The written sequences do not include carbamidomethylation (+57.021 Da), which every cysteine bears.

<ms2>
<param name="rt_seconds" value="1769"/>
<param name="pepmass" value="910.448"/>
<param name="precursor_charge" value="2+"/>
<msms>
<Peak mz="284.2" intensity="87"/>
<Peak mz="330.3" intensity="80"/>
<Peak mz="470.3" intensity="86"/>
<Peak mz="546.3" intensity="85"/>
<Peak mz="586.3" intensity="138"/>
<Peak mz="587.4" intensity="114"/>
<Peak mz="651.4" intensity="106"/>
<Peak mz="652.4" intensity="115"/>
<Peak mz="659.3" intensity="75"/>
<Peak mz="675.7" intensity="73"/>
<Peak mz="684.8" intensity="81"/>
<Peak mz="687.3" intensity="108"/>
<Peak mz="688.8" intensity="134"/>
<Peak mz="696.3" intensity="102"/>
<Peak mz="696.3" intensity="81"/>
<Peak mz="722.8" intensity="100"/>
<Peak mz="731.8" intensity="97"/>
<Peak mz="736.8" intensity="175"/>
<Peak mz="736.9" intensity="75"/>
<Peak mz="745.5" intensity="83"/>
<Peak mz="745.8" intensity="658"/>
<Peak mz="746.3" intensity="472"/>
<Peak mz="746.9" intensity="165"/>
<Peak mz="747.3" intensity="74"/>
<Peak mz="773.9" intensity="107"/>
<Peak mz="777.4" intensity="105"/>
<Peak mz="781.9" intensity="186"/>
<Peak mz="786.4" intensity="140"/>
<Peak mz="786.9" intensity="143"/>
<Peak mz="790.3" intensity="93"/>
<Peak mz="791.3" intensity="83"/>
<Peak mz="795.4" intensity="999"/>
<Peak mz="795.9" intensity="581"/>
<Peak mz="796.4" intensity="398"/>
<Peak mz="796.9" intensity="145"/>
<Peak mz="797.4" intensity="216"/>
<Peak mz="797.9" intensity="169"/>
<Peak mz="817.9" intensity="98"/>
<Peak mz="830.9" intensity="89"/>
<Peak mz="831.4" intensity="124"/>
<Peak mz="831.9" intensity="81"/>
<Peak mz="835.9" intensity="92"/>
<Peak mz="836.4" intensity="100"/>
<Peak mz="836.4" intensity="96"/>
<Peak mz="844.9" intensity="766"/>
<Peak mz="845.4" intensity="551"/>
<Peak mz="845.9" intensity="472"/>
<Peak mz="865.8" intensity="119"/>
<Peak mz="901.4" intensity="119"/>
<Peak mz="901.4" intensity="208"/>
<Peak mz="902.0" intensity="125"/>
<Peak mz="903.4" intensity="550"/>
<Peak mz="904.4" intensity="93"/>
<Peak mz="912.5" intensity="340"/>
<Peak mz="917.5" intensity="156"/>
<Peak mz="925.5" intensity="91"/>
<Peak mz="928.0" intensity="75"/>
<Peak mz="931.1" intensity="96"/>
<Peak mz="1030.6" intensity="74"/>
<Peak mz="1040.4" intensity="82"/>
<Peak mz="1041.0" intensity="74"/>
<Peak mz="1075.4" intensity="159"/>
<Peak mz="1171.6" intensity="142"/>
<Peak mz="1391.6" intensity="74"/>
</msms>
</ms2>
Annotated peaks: y3+ (330.3) | y6+ (587.4) | y8+ (745.5) | y10+ (917.5) | y11+ (1030.6) | b5+ (546.3) | b7+ (790.3) | b8+ (903.4) | b10+ (1075.4) | b14+ (1391.6) | b14++ (696.3) | b15++ (745.8) | b16++ (795.4) | b17++ (844.9) | b15-H2O++ (736.9) | parent-H2O++ (901.4) | b8+ iso1 (904.4)
Candidates, best first:
1) SKSQDDEIGDGTTGVVVL	0.99
PTMs: none | Molecular formula: C75H126N20O32 | Theoretical neutral mass: 1818.8847 Da | Explained intensity: 37% | Taxon: Homo sapiens | Precursor neutral mass: 1818.881 Da | Residues the ladder does not order: S1-D5, D6-E7, G9-D10, G11-T12, T13-G14

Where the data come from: Organism of origin: Homo sapiens. The sample: material: neural retina; clinical group: healthy (no visual impairment). The enzyme used for digestion was chymotrypsin. Mass spectrometer used: timsTOF Pro 2. Fragment tolerance: 0.5 m/z.